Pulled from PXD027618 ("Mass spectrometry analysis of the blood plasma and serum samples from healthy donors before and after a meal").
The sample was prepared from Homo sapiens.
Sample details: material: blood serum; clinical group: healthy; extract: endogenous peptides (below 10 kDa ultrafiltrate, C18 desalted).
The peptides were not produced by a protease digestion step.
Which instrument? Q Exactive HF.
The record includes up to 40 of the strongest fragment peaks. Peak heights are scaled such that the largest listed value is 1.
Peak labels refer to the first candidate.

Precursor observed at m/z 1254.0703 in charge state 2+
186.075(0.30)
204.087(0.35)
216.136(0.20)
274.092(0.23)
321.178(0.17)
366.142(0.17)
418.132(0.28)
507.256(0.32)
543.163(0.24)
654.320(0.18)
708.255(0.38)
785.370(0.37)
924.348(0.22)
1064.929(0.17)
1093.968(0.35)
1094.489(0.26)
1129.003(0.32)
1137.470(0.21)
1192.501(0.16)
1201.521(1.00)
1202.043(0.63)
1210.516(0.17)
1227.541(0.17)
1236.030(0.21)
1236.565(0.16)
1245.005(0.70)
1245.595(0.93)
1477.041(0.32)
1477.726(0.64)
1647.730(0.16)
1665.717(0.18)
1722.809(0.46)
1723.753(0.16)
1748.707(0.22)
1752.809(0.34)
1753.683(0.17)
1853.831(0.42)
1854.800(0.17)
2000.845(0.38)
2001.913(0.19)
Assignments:
mz,ion
321.178,y3
785.370,y7
1227.541,y11
1665.717,y15
1752.809,y16
1853.831,y17
2000.845,y18
1064.929,y19(2+)
1129.003,y20(2+)
507.256,b4
654.320,b5
1722.809,b15
1093.968,b19(2+)
1137.470,b20(2+)
1201.521,b21(2+)
216.136,y2-18
1210.516,y11-17
1647.730,y15-18
1192.501,b21-18(2+)
1245.005,prec-18(2+)
1245.595,prec-17(2+)
What it could be: {"YSKQFTSSTSYNRGDSTFESKS": "probable"}
Molecular formula: C107H159N29O41; Error: +0.5 ppm; Cleavages seen: 11 of 21; Organism: Homo sapiens